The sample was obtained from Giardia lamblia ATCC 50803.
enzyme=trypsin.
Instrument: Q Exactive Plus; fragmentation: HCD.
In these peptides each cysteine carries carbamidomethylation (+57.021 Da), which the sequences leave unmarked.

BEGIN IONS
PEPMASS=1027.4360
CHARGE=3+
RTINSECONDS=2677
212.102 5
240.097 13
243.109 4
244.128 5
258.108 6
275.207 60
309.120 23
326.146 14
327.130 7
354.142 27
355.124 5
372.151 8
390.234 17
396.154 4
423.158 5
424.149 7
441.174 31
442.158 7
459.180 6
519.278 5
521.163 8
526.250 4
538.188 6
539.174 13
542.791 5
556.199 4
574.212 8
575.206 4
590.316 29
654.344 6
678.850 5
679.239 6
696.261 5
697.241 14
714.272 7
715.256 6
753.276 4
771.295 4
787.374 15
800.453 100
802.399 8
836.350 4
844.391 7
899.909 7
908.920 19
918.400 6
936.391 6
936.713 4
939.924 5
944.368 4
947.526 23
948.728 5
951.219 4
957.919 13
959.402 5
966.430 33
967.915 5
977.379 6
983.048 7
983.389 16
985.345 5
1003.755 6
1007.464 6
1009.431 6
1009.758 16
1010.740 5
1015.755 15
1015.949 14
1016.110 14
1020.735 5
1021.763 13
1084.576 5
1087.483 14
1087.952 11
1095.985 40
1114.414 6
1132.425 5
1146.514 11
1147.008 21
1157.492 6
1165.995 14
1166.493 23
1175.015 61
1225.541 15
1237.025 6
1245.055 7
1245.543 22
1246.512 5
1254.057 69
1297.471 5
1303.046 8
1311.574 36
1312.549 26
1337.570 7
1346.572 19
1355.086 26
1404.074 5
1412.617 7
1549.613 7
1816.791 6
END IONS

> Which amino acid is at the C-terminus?
Lysine (K).

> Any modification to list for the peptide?
None to report.

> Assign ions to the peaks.
275.207: y2; 390.234: y3; 519.278: y4; 590.316: y5; 800.453: y7; 947.526: y8; 1084.576: y9; 542.791: y9^2; 678.850: y12^2; 787.374: y14^2; 844.391: y15^2; 908.920: y16^2; 966.430: y17^2; 1095.985: y19^2; 1146.514: y20^2; 1175.015: y21^2; 1225.541: y22^2; 1254.057: y23^2; 1311.574: y24^2; 1355.086: y25^2; 258.108: b3; 372.151: b4; 459.180: b5; 574.212: b6; 899.909: y16-H2O^2; 957.919: y17-NH3^2; 1007.464: y18-NH3^2; 1087.483: y19-NH3^2; 1165.995: y21-H2O^2; 1166.493: y21-NH3^2; 1245.055: y23-H2O^2; 1245.543: y23-NH3^2; 1303.046: y24-NH3^2; 1346.572: y25-NH3^2; 240.097: b3-H2O; 354.142: b4-H2O; 355.124: b4-NH3; 441.174: b5-H2O; 442.158: b5-NH3; 556.199: b6-H2O; 714.272: b8-H2O; 715.256: b8-NH3; 771.295: b9-H2O; 1132.425: b12-NH3; 1021.763: prec-NH3^3; 243.109: GAN internal; 244.128: DK internal; 526.250: PIAED internal; 654.344: PIAEDK internal; 1147.008: y20^2 13C

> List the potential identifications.
EGANSDGTGTCVDENGCGNTHFPIAEDKK [0.99]

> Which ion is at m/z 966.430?
Ion: y17^2. m/z: 966.430. Corresponds to the last 17 residues (DENGCGNTHFPIAEDKK), charge 2+.

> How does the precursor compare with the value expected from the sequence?
Theory gives m/z 1027.4367; the error is then -0.7 ppm.

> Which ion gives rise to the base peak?
m/z 800.453: y7, the last 7 residues (PIAEDKK), charge 1+.

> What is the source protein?
VSP AS8 (GL50803_0040591, A0A644F515, Giardia intestinalis), residues 225 to 253 (shared; other genes: 2).